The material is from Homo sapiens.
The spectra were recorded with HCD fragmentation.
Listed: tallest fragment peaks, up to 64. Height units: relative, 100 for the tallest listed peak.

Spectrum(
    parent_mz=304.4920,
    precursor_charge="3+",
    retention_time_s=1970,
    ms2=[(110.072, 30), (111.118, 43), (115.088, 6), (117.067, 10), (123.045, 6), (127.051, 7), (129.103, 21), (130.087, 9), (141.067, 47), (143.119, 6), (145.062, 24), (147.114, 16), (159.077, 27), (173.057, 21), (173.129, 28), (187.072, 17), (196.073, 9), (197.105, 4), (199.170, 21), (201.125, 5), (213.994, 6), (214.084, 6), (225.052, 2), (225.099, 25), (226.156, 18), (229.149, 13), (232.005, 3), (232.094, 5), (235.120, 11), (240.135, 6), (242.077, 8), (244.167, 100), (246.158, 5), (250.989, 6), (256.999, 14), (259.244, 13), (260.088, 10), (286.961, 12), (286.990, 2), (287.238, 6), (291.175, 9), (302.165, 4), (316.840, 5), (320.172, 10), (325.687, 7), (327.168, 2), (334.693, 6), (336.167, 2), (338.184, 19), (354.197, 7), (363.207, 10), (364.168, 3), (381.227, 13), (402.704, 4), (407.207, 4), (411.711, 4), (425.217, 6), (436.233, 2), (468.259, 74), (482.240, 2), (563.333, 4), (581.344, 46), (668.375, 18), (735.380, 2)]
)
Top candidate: ADGSLSHPK
ID confidence: very strong
Chemical formula: C38H62N12O14 | Neutral mass: 910.454 Da
Fragment annotation: H immonium = 110.072, internal GS-CO = 117.067, internal GS-H2O = 127.051, y1-H2O+ = 129.103, y1-NH3+ = 130.087, internal GS = 145.062, y1+ = 147.114, a2+ = 159.077, internal DG = 173.057, internal SL-CO = 173.129, b2+ = 187.072, internal SH-CO = 197.105, internal SL = 201.125, internal SH = 225.099, y2-H2O+ = 226.156, internal HP = 235.120, internal DGS-H2O = 242.077, y2+ = 244.167, internal DGS = 260.088, y5++ = 291.175, internal LSH-H2O = 320.172, y6-H2O++ = 325.687, y6++ = 334.693, internal LSH = 338.184, y7-H2O++ = 354.197, y3+ = 381.227, y8-H2O++ = 411.711, internal SLSH = 425.217, y4+ = 468.259, y5-H2O+ = 563.333, y5+ = 581.344, y6+ = 668.375